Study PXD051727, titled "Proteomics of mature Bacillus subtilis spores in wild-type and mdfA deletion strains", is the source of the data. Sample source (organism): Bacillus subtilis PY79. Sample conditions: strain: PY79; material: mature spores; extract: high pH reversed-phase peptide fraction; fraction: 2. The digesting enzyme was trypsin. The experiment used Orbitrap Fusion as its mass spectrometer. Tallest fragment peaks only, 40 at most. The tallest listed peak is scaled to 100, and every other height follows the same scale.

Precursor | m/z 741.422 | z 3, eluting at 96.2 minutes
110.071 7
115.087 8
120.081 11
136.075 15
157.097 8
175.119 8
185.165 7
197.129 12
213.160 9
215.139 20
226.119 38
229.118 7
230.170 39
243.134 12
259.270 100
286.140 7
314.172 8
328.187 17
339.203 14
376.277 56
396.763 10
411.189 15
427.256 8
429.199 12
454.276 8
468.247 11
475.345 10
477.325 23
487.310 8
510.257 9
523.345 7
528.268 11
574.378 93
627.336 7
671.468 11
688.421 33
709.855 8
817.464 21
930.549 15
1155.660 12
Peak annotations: 574.378 y3, 376.277 y1, 230.170 tag ion, 226.119 int. PQ, 688.421 y4, 477.325 y2, 817.464 y5, 215.139 a2, 328.187 int. LVD, 411.189 b4-H2O, 930.549 y6, 339.203 int. IPQ, 243.134 b2, 429.199 b4, 1155.660 y8, 468.247 int. PQLE, 528.268 b5, 510.257 b5-H2O, 213.160 int. VL, 427.256 int. DVVL, 314.172 b3, 286.140 int. ADV, 627.336 b6, 229.118 int. DI, 185.165 int. VL-CO
Best match: ELADVVLVDIPQLENPTK[+229.1629]
Confidence in the match: 0.99
Next best: none in contention
Mods: a TMT 6/10/11-plex tag on K18; Chemical formula: C97[13C]4H169N22[15N]O32; Matched intensity: 69%; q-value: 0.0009; From protein: Malate dehydrogenase (mdh, P49814); Observed mass: 2221.244 Da